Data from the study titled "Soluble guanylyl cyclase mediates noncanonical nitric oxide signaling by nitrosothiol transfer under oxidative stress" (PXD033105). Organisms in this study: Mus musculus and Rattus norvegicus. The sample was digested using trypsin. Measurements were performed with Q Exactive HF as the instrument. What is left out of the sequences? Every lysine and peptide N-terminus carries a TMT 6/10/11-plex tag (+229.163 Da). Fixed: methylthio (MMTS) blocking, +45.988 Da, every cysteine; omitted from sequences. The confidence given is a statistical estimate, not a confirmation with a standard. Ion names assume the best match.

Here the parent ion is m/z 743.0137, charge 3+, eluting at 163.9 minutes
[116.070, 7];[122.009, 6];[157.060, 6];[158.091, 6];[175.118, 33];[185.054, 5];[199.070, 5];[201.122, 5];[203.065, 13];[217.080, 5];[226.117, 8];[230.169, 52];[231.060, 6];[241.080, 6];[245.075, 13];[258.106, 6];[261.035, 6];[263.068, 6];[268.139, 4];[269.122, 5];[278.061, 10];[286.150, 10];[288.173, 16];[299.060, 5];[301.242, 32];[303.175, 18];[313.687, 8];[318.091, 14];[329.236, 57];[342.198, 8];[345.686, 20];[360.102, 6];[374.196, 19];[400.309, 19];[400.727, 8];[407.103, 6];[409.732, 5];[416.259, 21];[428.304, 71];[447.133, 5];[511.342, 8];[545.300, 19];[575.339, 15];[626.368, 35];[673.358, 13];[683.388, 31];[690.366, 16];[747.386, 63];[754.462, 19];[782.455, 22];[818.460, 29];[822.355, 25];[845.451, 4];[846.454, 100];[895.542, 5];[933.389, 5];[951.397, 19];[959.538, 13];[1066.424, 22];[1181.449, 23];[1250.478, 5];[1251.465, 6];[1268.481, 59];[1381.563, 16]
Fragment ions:
175.118 y1
303.175 y2
416.259 y3
545.300 y4
673.358 y5
822.355 y6
951.397 y7
1066.424 y8
1181.449 y9
1268.481 y10
1381.563 y11
329.236 b1
428.304 b2
575.339 b3
690.366 b4
747.386 b5
846.454 b6
959.538 b7
158.091 y1-NH3
286.150 y2-NH3
933.389 y7-H2O
1250.478 y10-H2O
1251.465 y10-NH3
511.342 b3-CH4SO
626.368 b4-CH4SO
683.388 b5-CH4SO
782.455 b6-CH4SO
895.542 b7-CH4SO
301.242 a1
400.309 a2
818.460 a6
185.054 int(SD-H2O)
201.122 int(IS)
203.065 int(SD)
217.080 int(DE-CO)
231.060 int(DD)
245.075 int(DE)
258.106 int(QE)
263.068 int(M(ox)D)
278.061 int(CQ)
318.091 int(SDD)
360.102 int(DDE)
407.103 int(ECQ)
447.133 int(SDDE)
230.169 tag ion
Putative IDs:
1. VVM(ox)DGVISDDECQELQR [good]
Molecular formula: C87[13C]4H152N23[15N]O34S3
Theoretical neutral mass: 2226.0169 Da
Error: +1.0 ppm
Neutral mass: 2226.019 Da
Order not shown by the fragments: none